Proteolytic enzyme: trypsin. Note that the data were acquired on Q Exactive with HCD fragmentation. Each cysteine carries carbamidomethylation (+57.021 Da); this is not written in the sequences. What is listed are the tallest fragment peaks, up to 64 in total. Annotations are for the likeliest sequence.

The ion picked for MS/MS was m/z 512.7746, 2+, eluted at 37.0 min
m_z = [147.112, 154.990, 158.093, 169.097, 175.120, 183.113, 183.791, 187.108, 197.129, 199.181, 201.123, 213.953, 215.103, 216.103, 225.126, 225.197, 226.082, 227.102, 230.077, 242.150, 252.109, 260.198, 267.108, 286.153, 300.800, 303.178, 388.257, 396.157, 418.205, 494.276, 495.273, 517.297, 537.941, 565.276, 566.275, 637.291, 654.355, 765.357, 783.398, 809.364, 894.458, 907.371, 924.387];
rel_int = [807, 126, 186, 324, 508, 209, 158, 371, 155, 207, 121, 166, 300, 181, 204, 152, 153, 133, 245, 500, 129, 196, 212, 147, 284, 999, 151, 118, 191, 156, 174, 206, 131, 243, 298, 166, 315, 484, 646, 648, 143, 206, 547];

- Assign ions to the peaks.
  147.112 y1 | 783.398 y6 | 242.150 b2 | 765.357 b6 | 654.355 y5 | 517.297 y4 | 225.126 b2-NH3 | 260.198 y2 | 637.291 b5 | 388.257 y3

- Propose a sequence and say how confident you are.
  {"LQEHEQIK": "firm"}

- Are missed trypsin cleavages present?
  No missed sites.